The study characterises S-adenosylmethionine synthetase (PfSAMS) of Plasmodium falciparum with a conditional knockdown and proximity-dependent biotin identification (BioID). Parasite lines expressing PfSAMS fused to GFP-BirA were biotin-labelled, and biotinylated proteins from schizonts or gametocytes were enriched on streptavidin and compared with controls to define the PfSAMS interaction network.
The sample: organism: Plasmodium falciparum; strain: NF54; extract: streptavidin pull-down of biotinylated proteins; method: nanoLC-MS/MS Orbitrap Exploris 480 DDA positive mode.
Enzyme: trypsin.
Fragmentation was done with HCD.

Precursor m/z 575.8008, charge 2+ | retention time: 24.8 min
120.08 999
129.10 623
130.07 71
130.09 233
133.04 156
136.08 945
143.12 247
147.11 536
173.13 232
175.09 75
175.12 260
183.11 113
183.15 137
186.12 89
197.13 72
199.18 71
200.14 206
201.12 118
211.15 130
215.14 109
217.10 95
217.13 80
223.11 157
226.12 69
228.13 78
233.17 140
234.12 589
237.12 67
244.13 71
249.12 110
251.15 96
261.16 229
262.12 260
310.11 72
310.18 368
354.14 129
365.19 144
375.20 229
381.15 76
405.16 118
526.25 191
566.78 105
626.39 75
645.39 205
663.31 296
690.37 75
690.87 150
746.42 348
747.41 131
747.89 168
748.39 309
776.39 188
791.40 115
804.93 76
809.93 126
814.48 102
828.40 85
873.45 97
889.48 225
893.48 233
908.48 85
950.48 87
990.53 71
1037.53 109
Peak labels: y(1) +K = 147.11; y(2) +Y = 310.18; y(4) +TD = 526.25; y(5) +H = 663.31; y(6) +I = 776.39; y(7) +L = 889.48; b(2) +NF = 262.12; b(3) +L = 375.20; y(1)-H2O = 129.10; y(1)-NH3 = 130.09; a(2) = 234.12; int. IH = 251.15; int. HTD = 354.14; imm. F = 120.08; imm. Y = 136.08
Rank 1: NFLIHTDYK
Estimated probability: 99%
PTMs: none
Elemental formula: C54H79N13O15
Calculated monoisotopic mass: 1149.5819 Da
Precursor error: +4.5 ppm
Intensity explained: 48%
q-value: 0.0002
Neutral mass: 1149.587 Da
Order not shown by the fragments: N1-F2, T6-D7